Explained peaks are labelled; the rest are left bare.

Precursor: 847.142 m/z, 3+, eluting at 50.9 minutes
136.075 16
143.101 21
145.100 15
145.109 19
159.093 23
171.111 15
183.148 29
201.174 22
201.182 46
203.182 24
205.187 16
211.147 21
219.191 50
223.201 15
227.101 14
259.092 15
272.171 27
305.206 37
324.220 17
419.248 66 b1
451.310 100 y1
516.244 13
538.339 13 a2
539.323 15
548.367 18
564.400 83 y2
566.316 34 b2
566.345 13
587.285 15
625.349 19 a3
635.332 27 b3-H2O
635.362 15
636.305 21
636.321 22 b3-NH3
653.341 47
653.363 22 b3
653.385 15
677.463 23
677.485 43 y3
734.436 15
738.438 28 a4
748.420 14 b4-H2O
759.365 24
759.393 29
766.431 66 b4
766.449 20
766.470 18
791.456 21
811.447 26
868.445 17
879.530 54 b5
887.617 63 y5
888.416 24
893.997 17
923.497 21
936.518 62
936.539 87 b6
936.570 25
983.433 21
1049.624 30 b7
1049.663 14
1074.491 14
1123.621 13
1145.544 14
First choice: [iTRAQ8plex]-NFSLLGIGDGGDDSPLLLK[iTRAQ8plex] [almost certain]
Molecular formula: C100[13C]14H187N27[15N]2O35
Calculated monoisotopic mass: 2538.4155 Da
Explained intensity: 43%
Bonds covered: 11 of 18
Precursor neutral mass: 2538.404 Da
Residues the ladder does not order: G8-S14, P15-L16

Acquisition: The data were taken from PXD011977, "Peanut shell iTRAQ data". In terms of species, the sample is from Arachis hypogaea. Proteins were digested with trypsin. The experiment used TripleTOF 5600 as its mass spectrometer.